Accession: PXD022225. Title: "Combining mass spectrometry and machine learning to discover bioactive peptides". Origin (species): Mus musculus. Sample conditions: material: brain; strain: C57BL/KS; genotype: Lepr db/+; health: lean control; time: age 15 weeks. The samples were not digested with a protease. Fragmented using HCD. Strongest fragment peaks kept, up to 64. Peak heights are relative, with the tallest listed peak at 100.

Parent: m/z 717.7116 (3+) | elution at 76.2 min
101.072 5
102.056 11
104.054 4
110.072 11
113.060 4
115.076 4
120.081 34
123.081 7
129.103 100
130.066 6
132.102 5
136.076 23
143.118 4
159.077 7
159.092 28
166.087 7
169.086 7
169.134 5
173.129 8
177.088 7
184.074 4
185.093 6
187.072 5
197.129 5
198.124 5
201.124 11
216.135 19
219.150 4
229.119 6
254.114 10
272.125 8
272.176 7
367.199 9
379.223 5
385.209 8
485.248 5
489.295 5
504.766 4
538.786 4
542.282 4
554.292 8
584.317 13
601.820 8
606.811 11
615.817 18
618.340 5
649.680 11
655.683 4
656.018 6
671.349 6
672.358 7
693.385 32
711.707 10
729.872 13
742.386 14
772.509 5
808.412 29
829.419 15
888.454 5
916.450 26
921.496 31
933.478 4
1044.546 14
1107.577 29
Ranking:
  [+42.0106]-AGRSAVSASSKWLDGFRKW (99%)
Modifications: acetylation on the N-terminus; Elemental formula: C97H147N29O27; Theoretical neutral mass: 2150.1021 Da; Precursor error: +5.0 ppm; Bonds covered: 11 of 18; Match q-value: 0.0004; Protein's organism: Mus musculus; Measured neutral mass: 2150.113 Da
Assignments:
y3: 489.295
y5: 693.385
y6: 808.412
y7: 921.496
y8: 1107.577
y8 2+: 554.292
y9 2+: 618.340
b5: 485.248
b6: 584.317
b7: 671.349
b8: 742.386
b9: 829.419
b10: 916.450
b11: 1044.546
b12 2+: 615.817
b13 2+: 672.358
b14 2+: 729.872
b12-H2O 2+: 606.811
a10: 888.454
prec-H2O 3+: 711.707
SA internal: 159.077
SK-H2O internal: 198.124
LD-CO internal: 201.124
SK internal: 216.135
LD internal: 229.119
imm. F: 120.081
imm. W: 159.092